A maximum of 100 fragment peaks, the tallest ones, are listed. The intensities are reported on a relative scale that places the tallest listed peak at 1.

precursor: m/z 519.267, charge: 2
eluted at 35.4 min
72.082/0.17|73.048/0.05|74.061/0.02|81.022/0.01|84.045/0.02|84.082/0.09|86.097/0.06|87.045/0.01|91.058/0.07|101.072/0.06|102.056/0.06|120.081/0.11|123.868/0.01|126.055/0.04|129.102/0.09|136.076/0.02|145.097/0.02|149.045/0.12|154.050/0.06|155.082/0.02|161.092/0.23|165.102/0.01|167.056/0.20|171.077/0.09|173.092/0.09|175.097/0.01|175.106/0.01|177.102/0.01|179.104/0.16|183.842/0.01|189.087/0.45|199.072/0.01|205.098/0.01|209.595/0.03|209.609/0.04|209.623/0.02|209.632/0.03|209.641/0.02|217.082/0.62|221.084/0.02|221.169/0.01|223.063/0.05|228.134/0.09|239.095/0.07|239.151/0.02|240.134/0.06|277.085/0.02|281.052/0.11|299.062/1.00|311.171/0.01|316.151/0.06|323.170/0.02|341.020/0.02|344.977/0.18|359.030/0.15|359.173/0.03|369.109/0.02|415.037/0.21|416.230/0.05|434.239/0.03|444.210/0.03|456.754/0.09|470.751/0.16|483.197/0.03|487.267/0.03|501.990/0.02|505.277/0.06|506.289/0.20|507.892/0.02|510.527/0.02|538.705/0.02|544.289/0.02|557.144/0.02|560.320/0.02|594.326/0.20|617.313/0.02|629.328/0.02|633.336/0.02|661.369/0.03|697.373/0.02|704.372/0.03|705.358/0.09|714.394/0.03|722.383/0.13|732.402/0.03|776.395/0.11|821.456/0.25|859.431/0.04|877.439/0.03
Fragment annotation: 161.092 [y(2)] | 594.326 [y(6)] | 722.383 [y(7)] | 821.456 [y(8)] | 217.082 [b(2)] | 316.151 [b(3)] | 444.210 [b(4)] | 629.328 [b(6)] | 776.395 [b(7)] | 877.439 [b(8)] | 704.372 [y(7)-H2O] | 705.358 [y(7)-NH3] | 199.072 [b(2)-H2O] | 859.431 [b(8)-H2O] | 189.087 [a(2)] | 434.239 [int KGFT] | 72.082 [imm. V] | 74.061 [imm. T] | 84.045 [imm. E-H2O] | 84.082 [imm. K-NH3] | 101.072 [imm. Q] | 102.056 [imm. E] | 120.081 [imm. F]
Best match: SEVQKGFTAA [99%]
Modified residues: none
Backbone bonds with an ion: 6 of 9
Source protein: O(6)-methylguanine-induced apoptosis 2 (STPG1, Q5TH74)
Species: Homo sapiens
Neutral mass: 1036.519 Da
Order not fixed by the main ion series: S1-E2, K5-G6

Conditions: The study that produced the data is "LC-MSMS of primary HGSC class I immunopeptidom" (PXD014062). Organism(s): Homo sapiens. The sample: material: ovarian tumor tissue; clinical group: high-grade serous ovarian carcinoma; extract: MHC class I immunoprecipitated peptides (W6/32). Keep in mind that nobody digested this sample with a protease before measuring it. Measured on Q Exactive HF.